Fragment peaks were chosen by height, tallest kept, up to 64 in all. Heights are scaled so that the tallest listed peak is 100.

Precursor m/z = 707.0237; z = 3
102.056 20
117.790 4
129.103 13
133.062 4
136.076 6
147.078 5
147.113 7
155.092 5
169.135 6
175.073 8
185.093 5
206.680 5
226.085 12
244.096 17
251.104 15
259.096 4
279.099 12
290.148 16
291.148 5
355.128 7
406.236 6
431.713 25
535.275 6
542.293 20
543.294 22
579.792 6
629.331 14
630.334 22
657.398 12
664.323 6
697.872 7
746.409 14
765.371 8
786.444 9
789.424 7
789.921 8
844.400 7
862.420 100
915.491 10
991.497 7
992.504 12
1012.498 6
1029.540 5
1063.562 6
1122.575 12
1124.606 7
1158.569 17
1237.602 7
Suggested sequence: KNLTTVEENEVPTEEGTTK
Probability: 0.99
Mods: none
Calculated monoisotopic mass: 2118.0328 Da
Mass error: +7.8 ppm
Fragment assignments: [(147.11, "y1+"), (406.24, "y4+"), (535.28, "y5+"), (664.32, "y6+"), (765.37, "y7+"), (862.42, "y8+"), (431.71, "y8++"), (657.40, "b6+"), (786.44, "b7+"), (915.49, "b8+"), (1029.54, "b9+"), (1158.57, "b10+"), (579.79, "b10++"), (629.33, "b11++"), (129.10, "y1-H2O+"), (844.40, "y8-H2O+"), (1012.50, "b9-NH3+"), (226.09, "int(EN-H2O)"), (244.10, "int(EN)"), (259.10, "int(EE)"), (102.06, "imm. E")]

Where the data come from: Sampled organism(s): Saccharomyces cerevisiae. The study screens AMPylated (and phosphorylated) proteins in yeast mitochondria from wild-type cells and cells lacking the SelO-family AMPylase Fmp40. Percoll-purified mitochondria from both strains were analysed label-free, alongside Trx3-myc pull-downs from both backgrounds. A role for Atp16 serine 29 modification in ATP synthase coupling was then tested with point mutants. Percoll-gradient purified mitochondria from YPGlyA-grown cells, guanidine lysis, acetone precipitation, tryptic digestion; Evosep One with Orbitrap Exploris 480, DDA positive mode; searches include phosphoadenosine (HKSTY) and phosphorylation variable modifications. Sample conditions: material: mitochondria; genotype: wild type; method: Orbitrap Exploris 480, DDA positive mode. Proteins were digested with trypsin. How were the ions fragmented? By HCD.